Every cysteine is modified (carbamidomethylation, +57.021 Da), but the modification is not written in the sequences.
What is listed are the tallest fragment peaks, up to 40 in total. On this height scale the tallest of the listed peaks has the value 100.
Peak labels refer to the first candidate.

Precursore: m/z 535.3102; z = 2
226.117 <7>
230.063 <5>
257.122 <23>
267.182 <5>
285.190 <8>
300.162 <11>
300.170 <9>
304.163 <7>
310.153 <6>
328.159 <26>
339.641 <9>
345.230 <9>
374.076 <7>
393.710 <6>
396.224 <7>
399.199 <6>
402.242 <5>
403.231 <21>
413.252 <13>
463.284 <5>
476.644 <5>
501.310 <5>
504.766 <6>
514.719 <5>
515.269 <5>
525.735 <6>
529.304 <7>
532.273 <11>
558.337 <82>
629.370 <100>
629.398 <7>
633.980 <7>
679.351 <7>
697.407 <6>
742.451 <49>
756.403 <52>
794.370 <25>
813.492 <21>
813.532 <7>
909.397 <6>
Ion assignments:
257.122 → b3
310.153 → b4-H2O
328.159 → b4
501.310 → y5
558.337 → y6
629.370 → y7
742.451 → y8
813.492 → y9
Likeliest peptide: AGQAIAGGVAVR (confident)
Modifications: none; Chemical formula: C45H80N16O14; Theoretical neutral mass: 1068.6040 Da; Bonds covered: 5 of 11; From protein: DctA-YdbH superfamily protein (CCNA_03665, A0A0H3CCS4); Neutral mass: 1068.606 Da

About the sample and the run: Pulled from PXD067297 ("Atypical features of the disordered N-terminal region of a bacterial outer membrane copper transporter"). Sampled organism(s): Caulobacter vibrioides NA1000. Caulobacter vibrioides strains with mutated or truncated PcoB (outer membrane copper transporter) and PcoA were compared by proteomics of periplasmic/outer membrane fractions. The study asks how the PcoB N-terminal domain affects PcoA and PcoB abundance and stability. Conditions of this sample: strain: NA1000; medium: PYE. Protease: trypsin. Data were collected on timsTOF Pro.